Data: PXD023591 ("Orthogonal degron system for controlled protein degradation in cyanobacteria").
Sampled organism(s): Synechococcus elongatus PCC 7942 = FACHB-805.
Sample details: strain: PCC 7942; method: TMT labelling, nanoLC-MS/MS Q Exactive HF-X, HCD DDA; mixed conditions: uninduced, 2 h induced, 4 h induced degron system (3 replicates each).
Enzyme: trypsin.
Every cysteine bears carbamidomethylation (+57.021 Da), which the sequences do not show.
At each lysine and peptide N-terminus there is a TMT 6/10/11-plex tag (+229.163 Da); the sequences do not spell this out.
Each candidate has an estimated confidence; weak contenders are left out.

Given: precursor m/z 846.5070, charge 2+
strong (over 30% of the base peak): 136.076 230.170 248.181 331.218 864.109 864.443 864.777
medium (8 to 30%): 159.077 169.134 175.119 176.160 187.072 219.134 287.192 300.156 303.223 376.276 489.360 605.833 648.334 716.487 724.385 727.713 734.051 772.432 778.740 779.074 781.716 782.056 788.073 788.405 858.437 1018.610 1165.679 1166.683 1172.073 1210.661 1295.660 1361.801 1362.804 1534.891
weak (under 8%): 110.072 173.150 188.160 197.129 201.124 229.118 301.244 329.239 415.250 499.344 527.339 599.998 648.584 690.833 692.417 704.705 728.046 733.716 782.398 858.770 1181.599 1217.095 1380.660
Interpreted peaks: y1 +K 376.28, y2 +L 489.36, y5 +GGL 716.49, y9 1018.61, y10 +F 1165.68, y12 +PV 1361.80, b1 +T 331.22, b3 +PV 527.34, a1 303.22, a3 499.34, tag ion 230.17, y10 13C 1166.68
Interpretation: TPVFGGSTGGLLK (confidence 90%)
Mass error: -1.7 ppm | Bond coverage: 6 of 12 | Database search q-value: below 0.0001 | Neutral mass: 1690.999 Da | Order taken from the database: P2-V3, G5-T8, G9-L11